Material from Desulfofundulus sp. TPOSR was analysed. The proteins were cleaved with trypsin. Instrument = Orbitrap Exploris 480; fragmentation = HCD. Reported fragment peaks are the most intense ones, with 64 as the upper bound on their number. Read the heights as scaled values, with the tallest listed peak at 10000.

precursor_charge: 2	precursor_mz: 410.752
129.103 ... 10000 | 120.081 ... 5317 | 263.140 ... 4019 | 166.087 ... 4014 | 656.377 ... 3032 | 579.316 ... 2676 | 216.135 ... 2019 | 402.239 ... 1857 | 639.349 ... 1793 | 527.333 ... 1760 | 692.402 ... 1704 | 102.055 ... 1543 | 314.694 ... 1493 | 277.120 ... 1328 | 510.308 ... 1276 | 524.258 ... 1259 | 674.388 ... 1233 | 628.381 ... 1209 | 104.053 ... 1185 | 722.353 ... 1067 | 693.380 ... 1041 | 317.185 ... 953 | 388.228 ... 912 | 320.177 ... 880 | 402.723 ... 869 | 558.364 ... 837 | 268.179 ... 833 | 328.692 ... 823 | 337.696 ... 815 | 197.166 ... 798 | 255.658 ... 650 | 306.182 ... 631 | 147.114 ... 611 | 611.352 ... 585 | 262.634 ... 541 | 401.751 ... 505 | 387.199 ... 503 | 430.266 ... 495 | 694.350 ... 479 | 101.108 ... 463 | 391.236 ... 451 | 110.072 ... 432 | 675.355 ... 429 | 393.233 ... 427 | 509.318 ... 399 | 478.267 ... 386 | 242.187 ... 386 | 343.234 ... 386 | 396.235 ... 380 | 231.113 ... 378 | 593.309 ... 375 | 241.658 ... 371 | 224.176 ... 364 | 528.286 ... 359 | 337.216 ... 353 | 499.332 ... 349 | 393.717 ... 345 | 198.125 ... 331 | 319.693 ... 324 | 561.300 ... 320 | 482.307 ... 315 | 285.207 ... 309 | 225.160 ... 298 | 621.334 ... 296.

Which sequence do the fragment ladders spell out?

Taking the precursor at m/z 410.752 with its charge of 2+, we get a neutral mass of 819.489 Da.

From the C-terminus, the y series, with water plus one proton (19.018) as its origin:
y1 166.087: +147.069 = F
y2 263.140: +97.053 = P
y3 391.236: +128.096 = K
y4 478.267: +87.031 = S
y5 579.316: +101.049 = T
y6 692.402: +113.086 = L/I
Remainder from the last y ion to MH+: 128.09 = K

Reading the b ions from the N-terminus, with a proton (1.007) as the start:
b2 242.187: +241.180 = perhaps K + L/I (order unknown)
b3 343.234: +101.047 = T
b4 430.266: +87.032 = S
b5 558.364: +128.098 = K
Delta (MH+ - H2O - last b): 244.12 = perhaps F + P, or L/I + M (order unknown)

The spectrum matches KLTSKPF, whose calculated mass is 819.485 Da. The masses do not tell L from I, so that choice is not read from the ladders.

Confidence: almost certain
Ions assigned:
- a1, 101.108
- imm(F), 120.081
- y1, 166.087
- b2-H2O, 224.176
- b2-NH3, 225.160
- b2, 242.187
- y2, 263.140
- int TSK, 317.185
- y6-H2O++, 337.696
- b3, 343.234
- y3, 391.236
- prec-H2O++, 401.751
- prec-NH3++, 402.239
- b4, 430.266
- y4, 478.267
- b5, 558.364
- y5-H2O, 561.300
- y5, 579.316
- y6-H2O, 674.388
- y6, 692.402